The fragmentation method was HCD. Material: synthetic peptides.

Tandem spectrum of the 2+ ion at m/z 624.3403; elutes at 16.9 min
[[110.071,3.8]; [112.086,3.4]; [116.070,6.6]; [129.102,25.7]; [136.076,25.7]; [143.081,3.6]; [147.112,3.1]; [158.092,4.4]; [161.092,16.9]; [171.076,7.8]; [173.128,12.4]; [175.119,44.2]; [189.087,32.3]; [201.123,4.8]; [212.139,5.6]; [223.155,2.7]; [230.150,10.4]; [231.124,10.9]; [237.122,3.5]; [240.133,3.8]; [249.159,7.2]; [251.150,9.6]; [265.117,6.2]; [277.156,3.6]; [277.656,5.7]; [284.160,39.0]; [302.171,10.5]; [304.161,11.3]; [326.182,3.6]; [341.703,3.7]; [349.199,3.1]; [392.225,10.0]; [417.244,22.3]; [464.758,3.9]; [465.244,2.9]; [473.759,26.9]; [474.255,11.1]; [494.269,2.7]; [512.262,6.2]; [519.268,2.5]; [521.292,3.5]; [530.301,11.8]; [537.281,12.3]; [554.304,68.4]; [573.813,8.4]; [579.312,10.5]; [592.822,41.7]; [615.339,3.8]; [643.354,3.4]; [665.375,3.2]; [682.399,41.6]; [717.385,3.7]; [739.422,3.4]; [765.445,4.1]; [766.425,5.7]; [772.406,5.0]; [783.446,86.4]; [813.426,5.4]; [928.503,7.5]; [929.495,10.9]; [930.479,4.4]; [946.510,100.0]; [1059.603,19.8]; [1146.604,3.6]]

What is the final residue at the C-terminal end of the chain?
R = arginine.

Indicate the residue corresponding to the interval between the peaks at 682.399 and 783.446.
The difference is 101.047, which corresponds to threonine (T), residue mass 101.048.

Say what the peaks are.
175.119 y1 +R
304.161 y2 +E
417.244 y3 +L
554.304 y4 +H
682.399 y5 +K
341.703 y5(2+)
783.446 y6 +T
392.225 y6(2+)
946.510 y7 +Y
473.759 y7(2+)
1059.603 y8 +I
530.301 y8(2+)
573.813 y9(2+) +S
189.087 b2 +TS
302.171 b3 +I
537.281 b9(2+)
158.092 y1-17
665.375 y5-17
766.425 y6-17
928.503 y7-18
464.758 y7-18(2+)
521.292 y8-18(2+)
171.076 b2-18
284.160 b3-18
813.426 b7-18
161.092 a2
615.339 precursor-18(2+)
173.128 internal SI-28
201.123 internal SI
212.139 internal TK-18
223.155 internal HL-28
230.150 internal TK
237.122 internal YT-28
249.159 internal IY-28
251.150 internal HL
265.117 internal YT
277.156 internal IY
110.071 Imm-H
112.086 Imm-R-17
136.076 Imm-Y

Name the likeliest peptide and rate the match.
TSIYTKHLER
Assignment confidence: 0.99

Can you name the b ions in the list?
b2, b3 and b9.